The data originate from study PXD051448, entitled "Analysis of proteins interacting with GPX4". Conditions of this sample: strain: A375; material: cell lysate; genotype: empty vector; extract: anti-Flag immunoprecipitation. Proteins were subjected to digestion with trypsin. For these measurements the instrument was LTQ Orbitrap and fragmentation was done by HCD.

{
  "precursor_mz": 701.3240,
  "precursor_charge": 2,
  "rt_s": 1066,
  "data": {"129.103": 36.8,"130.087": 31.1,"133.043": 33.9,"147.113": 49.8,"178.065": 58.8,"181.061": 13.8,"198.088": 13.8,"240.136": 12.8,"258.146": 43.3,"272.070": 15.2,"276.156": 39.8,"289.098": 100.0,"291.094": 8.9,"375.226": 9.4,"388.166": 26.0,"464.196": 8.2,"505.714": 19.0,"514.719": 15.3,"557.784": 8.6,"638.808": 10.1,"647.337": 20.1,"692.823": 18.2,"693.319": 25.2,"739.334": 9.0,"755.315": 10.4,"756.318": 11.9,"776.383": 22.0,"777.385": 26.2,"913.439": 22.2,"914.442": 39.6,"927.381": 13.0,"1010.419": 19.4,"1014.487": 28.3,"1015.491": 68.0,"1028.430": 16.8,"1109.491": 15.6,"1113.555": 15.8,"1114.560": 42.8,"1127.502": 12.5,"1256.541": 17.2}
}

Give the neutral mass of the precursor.
The calculation (m/z − 1.00728) × 2 returns 1400.633 Da.

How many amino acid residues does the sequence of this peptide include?
Residues: 12.

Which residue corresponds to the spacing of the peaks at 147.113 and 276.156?
The step is 129.043; glutamate (E) has residue mass 129.043 and matches it.

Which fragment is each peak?
m/z 147.11: y_1 +K
m/z 276.16: y_2 +E
m/z 375.23: y_3 +V
m/z 647.34: y_6 +GNT
m/z 776.38: y_7 +E
m/z 913.44: y_8 +H
m/z 1014.49: y_9 +T
m/z 1113.56: y_10 +V
m/z 289.10: b_2 +C[+57.0215]Q
m/z 388.17: b_3 +V
m/z 755.32: b_6 +THE
m/z 129.10: y_1-H2O
m/z 130.09: y_1-NH3
m/z 258.15: y_2-H2O
m/z 272.07: b_2-NH3
m/z 133.04: a_1

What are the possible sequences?
C[+57.0215]QVTHEGNTVEK
Certainty: 0.99

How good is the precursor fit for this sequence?
The computed m/z is 701.3250; the error is therefore -1.4 ppm.

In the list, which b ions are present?
b2, b3 and b6.

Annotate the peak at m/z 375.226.
The peak at m/z 375.226 is y_3: the last 3 residues (VEK), charge 1+.